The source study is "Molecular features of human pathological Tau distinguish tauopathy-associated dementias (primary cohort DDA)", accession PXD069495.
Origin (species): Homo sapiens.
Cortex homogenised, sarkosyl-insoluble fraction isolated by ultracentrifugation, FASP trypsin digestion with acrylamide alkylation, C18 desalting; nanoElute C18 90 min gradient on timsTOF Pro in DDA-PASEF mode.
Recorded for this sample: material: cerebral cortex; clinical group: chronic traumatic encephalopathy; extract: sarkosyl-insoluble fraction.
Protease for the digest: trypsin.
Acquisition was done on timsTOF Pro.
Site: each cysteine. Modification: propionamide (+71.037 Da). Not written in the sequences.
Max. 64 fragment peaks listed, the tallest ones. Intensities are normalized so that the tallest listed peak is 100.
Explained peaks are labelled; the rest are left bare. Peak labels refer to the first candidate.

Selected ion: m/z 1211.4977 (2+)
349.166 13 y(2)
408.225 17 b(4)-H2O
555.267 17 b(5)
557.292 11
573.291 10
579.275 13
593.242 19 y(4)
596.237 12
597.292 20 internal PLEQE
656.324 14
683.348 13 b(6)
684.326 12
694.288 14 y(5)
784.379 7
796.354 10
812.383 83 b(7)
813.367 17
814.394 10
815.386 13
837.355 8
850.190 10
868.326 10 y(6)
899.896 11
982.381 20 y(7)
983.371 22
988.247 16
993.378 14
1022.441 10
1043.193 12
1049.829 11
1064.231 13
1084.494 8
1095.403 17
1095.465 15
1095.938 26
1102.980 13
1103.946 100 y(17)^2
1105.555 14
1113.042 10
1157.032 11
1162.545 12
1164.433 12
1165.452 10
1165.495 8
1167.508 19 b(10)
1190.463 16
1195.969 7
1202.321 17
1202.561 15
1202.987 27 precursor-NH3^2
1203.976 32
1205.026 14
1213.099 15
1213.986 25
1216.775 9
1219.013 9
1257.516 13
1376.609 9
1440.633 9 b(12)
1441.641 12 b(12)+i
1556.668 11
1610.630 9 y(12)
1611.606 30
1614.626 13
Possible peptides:
1. SQPLEQEPEECVNCTDECR: almost certain
Modified residues: only the fixed ones
Monoisotopic mass: 2420.9883 Da
Precursor error: -3.1 ppm
Explained intensity: 38%
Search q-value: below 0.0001
Protein: Protocadherin-17 (PCDH17, O14917)
Position in protein: 927-945
Neutral mass: 2420.981 Da
Stretches of unproven order: S1-Q2, P3-E5, P8-E10, C11-V12, D16-E17, C18-R19